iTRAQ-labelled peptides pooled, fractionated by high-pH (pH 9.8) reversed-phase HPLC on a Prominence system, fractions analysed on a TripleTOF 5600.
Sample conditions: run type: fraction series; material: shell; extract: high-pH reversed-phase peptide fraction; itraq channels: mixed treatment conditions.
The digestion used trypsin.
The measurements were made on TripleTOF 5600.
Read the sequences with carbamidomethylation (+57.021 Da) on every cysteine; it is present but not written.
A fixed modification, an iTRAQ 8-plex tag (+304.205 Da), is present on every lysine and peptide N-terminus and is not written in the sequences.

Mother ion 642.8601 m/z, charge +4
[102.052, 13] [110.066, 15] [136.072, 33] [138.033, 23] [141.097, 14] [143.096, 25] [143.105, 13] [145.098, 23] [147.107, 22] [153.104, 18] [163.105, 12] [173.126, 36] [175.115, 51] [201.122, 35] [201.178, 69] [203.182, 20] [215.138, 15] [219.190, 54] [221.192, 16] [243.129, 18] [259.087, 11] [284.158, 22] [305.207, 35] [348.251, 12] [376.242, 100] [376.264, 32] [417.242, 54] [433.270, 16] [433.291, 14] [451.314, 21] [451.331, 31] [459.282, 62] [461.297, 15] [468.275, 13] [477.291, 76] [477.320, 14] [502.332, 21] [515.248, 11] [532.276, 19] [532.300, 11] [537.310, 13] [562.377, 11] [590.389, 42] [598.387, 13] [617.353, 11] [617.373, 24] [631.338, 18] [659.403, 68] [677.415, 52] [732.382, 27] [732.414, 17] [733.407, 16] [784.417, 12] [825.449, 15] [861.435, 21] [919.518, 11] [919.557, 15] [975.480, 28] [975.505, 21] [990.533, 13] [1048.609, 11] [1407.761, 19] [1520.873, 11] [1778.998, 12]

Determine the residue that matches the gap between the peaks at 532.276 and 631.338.
With a residue mass of 99.068, valine (V) matches the gap of 99.062.

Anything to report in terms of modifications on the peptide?
No reportable modification.

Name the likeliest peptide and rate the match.
ATISLEEIKNETVDLER, probability 99%

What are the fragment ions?
| m/z | ion |
|---|---|
| 201.12 | IS internal |
| 215.14 | TI internal |
| 348.25 | a1 |
| 376.24 | b1 |
| 417.24 | y3 |
| 459.28 | b2-H2O |
| 477.29 | b2 |
| 515.25 | y4-NH3 |
| 532.28 | y4 |
| 562.38 | a3 |
| 590.39 | b3 |
| 631.34 | y5 |
| 659.40 | b4-H2O |
| 677.42 | b4 |
| 732.38 | y6 |
| 825.45 | y11++ |
| 861.44 | y7 |
| 919.56 | b6 |
| 975.48 | y8 |
| 1407.76 | y9 |
| 1520.87 | y10 |